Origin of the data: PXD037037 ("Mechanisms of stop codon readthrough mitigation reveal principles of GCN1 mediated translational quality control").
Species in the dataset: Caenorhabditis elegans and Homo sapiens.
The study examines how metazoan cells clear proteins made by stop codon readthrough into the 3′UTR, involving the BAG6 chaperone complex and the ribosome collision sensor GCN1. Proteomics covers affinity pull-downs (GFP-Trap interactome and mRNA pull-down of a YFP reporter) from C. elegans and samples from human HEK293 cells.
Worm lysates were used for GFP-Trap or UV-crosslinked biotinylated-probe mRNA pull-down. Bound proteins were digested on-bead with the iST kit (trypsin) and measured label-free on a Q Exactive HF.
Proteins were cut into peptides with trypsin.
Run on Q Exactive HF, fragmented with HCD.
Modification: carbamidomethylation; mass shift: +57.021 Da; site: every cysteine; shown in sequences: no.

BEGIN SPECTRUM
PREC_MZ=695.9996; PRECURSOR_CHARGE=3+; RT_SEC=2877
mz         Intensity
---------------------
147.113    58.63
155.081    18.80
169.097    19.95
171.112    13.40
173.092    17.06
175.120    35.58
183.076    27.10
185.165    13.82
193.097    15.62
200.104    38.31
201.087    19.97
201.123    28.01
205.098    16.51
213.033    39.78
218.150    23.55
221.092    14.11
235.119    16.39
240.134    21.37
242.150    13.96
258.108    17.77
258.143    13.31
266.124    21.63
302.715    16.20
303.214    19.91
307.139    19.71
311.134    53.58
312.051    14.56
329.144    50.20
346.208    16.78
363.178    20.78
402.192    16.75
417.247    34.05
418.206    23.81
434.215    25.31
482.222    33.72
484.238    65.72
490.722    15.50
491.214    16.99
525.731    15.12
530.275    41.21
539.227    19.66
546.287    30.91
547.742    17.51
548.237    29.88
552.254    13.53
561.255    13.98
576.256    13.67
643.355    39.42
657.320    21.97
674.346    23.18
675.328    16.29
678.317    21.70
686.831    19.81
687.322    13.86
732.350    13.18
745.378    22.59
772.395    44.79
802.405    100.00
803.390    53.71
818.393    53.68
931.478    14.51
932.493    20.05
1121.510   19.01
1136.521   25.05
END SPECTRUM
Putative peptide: APHQPSGQFGGGYGAQEAQAK, confident, 99%
Mods: none | Calculated monoisotopic mass: 2084.9664 Da | Share of listed intensity explained: 41% | Cleavages seen: 14 of 20 | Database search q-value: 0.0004 | Order not fixed by the main ion series: A1-P2, H3-Q4, P5-G7
Ions assigned:
- 802.41: y8
- 147.11: y1
- 803.39: b8
- 311.13: internal AQE-H2O
- 329.14: internal AQE
- 417.25: y4
- 546.29: y5
- 201.12: y2-NH3
- 434.22: b4
- 1136.52: y12
- 218.15: y2
- 674.35: y6
- 745.38: y7
- 657.32: b7-H2O
- 363.18: internal PHQ
- 169.10: b2
- 1121.51: b12
- 346.21: y3
- 402.19: b8^2+
- 675.33: b7
- 561.26: b12^2+
- 552.25: b12-H2O^2+